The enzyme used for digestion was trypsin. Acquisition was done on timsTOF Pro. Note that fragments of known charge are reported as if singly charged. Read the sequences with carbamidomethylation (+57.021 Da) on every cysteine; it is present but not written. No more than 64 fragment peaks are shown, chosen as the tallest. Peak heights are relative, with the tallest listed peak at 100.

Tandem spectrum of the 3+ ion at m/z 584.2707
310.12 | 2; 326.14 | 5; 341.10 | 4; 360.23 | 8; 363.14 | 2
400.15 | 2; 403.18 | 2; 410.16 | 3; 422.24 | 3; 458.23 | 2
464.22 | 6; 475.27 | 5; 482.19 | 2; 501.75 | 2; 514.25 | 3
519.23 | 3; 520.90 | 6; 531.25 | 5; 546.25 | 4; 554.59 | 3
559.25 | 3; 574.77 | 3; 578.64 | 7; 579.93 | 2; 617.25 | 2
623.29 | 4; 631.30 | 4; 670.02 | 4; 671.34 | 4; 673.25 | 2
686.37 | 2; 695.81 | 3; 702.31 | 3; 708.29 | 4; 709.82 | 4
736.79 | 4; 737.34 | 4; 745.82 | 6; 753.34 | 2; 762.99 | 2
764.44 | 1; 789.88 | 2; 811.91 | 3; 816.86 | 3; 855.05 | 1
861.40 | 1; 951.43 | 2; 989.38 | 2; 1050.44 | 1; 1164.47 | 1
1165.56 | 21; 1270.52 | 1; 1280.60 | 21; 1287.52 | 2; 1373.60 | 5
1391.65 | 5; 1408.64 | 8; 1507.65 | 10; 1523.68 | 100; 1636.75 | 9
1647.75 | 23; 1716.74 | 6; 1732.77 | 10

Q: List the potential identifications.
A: NLDENYCRNPDGKR
Confidence: 99%
Runners-up: none close

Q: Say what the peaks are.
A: b3-NH3 326.14; y3 360.23; y4-NH3 458.23; y4 475.27; y8++ 501.75; y9-NH3++ 574.77; y10-H2O++ 631.30; y6 686.37; y11-H2O++ 695.81; y12-H2O++ 753.34; y9 1165.56; y11 1408.64; y12 1523.68; y13 1636.75

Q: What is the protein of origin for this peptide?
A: Plasminogen (PLG, P00747), residues 318 to 331.